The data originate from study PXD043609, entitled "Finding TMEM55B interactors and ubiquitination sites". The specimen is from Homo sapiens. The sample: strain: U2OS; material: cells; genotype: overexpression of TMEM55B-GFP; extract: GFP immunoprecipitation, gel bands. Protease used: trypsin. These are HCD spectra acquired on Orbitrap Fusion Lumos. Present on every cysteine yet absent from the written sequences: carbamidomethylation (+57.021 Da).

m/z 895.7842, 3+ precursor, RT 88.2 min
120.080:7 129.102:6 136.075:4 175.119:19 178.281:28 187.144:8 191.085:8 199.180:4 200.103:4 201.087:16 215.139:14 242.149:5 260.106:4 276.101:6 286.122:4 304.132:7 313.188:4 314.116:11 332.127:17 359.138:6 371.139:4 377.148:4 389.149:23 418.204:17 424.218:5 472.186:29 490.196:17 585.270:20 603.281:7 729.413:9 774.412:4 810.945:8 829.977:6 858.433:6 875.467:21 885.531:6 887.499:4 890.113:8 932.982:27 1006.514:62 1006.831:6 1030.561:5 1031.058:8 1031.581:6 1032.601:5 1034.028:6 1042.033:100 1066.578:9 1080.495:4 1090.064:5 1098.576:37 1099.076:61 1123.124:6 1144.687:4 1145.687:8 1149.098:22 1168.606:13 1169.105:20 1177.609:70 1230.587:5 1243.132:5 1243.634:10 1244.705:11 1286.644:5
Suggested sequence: (+42.01)-ASMGTLAFDEYGRPFLIIKDQDR
Confidence: 0.99
Formula: C120H185N31O37S
Explained intensity: 82%
Bond coverage: 16 of 22
From protein: T-complex protein 1 subunit epsilon (CCT5, P48643)
Protein positions: 2-24
Neutral mass: 2684.331 Da
Residues the ladder does not order: G12-R13, P14-L16, I18-D20, Q21-D22
Fragment matches: 120.080 -> immonium F; 136.075 -> immonium Y; 175.119 -> y1; 187.144 -> internal TL-CO; 201.087 -> b2; 215.139 -> internal TL; 276.101 -> internal SMG; 304.132 -> a3; 314.116 -> b3-H2O; 332.127 -> b3; 371.139 -> b4-H2O; 377.148 -> internal SMGT; 389.149 -> b4; 418.204 -> y3; 472.186 -> b5-H2O; 490.196 -> b5; 585.270 -> b6-H2O; 603.281 -> b6; 729.413 -> y12^2+; 774.412 -> y6; 810.945 -> y13^2+; 875.467 -> y14^2+; 887.499 -> y7; 890.113 -> precursor-NH3^3+; 932.982 -> y15^2+; 1006.514 -> y16^2+; 1042.033 -> y17^2+; 1090.064 -> y18-NH3^2+; 1098.576 -> y18^2+; 1099.076 -> y18^2+ iso1; 1149.098 -> y19^2+; 1168.606 -> y20-H2O^2+; 1169.105 -> y20-NH3^2+; 1177.609 -> y20^2+; 1243.132 -> y21^2+; 1243.634 -> y21^2+ iso1; 1244.705 -> y10; 1286.644 -> y22^2+